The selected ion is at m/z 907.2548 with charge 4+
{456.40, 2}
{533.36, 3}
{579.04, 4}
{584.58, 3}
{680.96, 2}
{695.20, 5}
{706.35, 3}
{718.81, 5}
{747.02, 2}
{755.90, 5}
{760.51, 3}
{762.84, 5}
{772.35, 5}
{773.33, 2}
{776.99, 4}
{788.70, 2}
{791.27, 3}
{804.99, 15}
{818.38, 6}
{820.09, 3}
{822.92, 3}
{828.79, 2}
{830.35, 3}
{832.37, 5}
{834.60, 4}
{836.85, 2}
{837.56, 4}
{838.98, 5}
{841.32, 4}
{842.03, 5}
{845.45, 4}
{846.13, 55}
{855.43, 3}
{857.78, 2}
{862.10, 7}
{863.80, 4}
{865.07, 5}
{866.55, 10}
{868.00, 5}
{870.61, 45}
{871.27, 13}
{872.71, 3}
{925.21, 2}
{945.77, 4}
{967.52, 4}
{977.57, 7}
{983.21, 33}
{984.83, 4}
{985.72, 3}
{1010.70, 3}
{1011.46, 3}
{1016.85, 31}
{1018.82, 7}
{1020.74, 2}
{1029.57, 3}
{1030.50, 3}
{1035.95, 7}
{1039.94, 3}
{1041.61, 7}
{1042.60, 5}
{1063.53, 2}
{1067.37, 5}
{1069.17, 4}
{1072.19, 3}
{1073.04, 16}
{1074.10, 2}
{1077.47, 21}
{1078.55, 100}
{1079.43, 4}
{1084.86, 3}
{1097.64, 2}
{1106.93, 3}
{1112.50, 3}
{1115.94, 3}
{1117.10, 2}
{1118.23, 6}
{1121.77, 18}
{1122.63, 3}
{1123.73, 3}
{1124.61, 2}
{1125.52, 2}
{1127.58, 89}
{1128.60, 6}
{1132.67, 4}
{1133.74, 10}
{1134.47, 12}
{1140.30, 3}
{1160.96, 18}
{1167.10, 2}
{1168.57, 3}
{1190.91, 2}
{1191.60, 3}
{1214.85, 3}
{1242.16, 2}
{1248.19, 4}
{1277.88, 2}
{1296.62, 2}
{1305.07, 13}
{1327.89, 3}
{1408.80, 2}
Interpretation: LKTSGQLVAPQDIAKALSFLALNNNPKLTGQFVE
Confidence in the match: 90%
Molecular formula: C164H269N43O49
Theoretical neutral mass: 3624.9879 Da
Precursor error: +0.6 ppm
Matched intensity: 44%
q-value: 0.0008
Source protein: Uncharacterized oxidoreductase C30D10.05c (SPBC30D10.05c, O14351)
Residues: 209-242
Order not fixed by the main ion series: L1-Q11, D12-A21, P26-L28, G30-Q31, V33-E34
Peaks accounted for: {"b25^3 or a9": 870.61, "b28^3": 983.21, "b29^3": 1016.85, "b21^2": 1077.47, "b31^3": 1078.55, "b11": 1123.73, "b11 13C": 1124.61, "b32^3": 1127.58, "y10": 1132.67, "b22^2": 1133.74, "b25^2": 1305.07}

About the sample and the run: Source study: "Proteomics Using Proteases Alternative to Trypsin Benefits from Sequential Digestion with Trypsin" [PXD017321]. The sample comes from Schizosaccharomyces pombe OY26. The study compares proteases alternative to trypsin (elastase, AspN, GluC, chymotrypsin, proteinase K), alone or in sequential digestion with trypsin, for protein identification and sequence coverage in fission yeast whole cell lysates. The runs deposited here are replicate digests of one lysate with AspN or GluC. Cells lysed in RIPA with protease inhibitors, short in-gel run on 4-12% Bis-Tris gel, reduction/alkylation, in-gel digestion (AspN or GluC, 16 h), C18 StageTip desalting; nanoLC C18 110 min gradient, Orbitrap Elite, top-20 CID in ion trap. Sample conditions: strain: oy26; material: whole cell lysate; extract: in-gel digest with GluC. Cleavage enzyme: Glu-C. MS/MS on LTQ Orbitrap Elite, fragmentation by CID. Fragments were measured at unit resolution, so match them within 0.5 m/z.